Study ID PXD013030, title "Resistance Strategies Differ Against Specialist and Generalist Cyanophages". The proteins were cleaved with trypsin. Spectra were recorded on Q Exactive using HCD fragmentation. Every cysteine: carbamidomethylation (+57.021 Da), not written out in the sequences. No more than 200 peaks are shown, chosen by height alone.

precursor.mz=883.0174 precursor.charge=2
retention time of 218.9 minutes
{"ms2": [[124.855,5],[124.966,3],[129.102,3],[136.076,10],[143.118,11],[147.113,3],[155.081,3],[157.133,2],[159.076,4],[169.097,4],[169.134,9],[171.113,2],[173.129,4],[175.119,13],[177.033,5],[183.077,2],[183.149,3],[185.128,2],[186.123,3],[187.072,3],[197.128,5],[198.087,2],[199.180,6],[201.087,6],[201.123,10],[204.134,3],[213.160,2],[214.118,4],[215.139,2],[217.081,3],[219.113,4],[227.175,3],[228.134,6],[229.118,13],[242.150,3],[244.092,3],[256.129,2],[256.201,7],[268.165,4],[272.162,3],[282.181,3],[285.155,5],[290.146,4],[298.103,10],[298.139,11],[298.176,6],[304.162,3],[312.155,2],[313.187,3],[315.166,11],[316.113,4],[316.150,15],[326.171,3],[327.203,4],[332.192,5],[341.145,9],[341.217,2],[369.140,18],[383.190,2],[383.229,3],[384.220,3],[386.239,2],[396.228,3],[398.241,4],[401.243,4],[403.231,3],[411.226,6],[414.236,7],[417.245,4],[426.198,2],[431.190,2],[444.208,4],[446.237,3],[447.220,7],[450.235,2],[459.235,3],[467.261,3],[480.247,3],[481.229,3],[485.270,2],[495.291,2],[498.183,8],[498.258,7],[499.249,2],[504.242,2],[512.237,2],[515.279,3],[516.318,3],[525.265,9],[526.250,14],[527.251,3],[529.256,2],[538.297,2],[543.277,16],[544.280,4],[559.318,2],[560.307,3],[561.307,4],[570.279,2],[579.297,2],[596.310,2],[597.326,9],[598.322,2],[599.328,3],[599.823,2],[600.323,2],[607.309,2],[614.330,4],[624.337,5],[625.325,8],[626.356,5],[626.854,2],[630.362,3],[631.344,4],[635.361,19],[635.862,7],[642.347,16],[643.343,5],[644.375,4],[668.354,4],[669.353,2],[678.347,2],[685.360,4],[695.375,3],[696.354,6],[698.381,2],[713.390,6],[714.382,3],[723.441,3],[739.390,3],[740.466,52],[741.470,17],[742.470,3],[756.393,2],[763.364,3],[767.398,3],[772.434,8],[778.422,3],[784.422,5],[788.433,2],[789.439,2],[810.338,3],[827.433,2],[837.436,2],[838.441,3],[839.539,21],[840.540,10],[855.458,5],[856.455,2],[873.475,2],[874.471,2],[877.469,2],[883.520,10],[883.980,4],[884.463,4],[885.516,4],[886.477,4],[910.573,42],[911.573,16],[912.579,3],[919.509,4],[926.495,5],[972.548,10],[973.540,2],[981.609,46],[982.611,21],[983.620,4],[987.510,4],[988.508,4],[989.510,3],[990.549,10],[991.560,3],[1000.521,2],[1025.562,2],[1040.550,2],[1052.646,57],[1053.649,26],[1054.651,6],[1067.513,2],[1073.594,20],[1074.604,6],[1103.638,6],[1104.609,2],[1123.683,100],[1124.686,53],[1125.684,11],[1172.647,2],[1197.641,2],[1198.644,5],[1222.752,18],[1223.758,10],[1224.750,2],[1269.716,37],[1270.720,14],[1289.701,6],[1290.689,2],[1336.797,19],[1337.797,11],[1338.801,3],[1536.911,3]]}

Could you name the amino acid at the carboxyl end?
Arginine (R).

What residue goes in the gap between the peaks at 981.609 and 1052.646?
The interval measures 71.037 and matches alanine (A), residue mass 71.037.

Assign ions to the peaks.
| m/z | ion |
|---|---|
| 175.119 | y1 |
| 304.162 | y2 |
| 417.245 | y3 |
| 740.466 | y6 |
| 839.539 | y7 |
| 910.573 | y8 |
| 981.609 | y9 |
| 1052.646 | y10 |
| 1123.683 | y11 |
| 1222.752 | y12 |
| 1336.797 | y13 |
| 1536.911 | y15 |
| 229.118 | b2 |
| 316.150 | b3 |
| 543.277 | b5 |
| 642.347 | b6 |
| 713.390 | b7 |
| 784.422 | b8 |
| 855.458 | b9 |
| 926.495 | b10 |
| 1025.562 | b11 |
| 723.441 | y6-NH3 |
| 298.139 | b3-H2O |
| 411.226 | b4-H2O |
| 525.265 | b5-H2O |
| 526.250 | b5-NH3 |
| 624.337 | b6-H2O |
| 625.325 | b6-NH3 |
| 695.375 | b7-H2O |
| 696.354 | b7-NH3 |
| 767.398 | b8-NH3 |
| 1104.609 | b12-H2O |
| 201.123 | a2 |
| 515.279 | a5 |
| 143.118 | internal VA-CO |
| 169.134 | internal VP-CO |
| 171.113 | internal VA |
| 186.123 | internal NV-CO |
| 197.128 | internal VP |
| 199.180 | internal LL-CO |
| 214.118 | internal NV |
| 217.081 | internal ES |
| 227.175 | internal LL |
| 228.134 | internal LN |
| 242.150 | internal VAA |
| 268.165 | internal AVP |
| 285.155 | internal NVA |
| 313.187 | internal VAAA |
| 315.166 | internal SLN |
| 327.203 | internal LNV |
| 398.241 | internal LNVA |
| 414.236 | internal SLNV |
| 444.208 | internal ESLN |
| 527.251 | b5-NH3 13C |
| 544.280 | b5 13C |
| 741.470 | y6 13C |
| 742.470 | y6 13C2 |
| 840.540 | y7 13C |
| 856.455 | b9 13C |
| 911.573 | y8 13C |
| 912.579 | y8 13C2 |
| 982.611 | y9 13C |
| 983.620 | y9 13C2 |
| 1053.649 | y10 13C |
| 1054.651 | y10 13C2 |
| 1124.686 | y11 13C |
| 1125.684 | y11 13C2 |
| 1223.758 | y12 13C |
| 1337.797 | y13 13C |
| 1338.801 | y13 13C2 |

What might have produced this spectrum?
VESLNVAAAAVPLLLER
Posterior probability: 99%
Other possibilities: nothing close

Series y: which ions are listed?
y1, y2, y3, y6, y7, y8, y9, y10, y11, y12, y13 and y15.

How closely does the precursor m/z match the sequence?
Computed m/z 883.0145, giving +3.2 ppm error.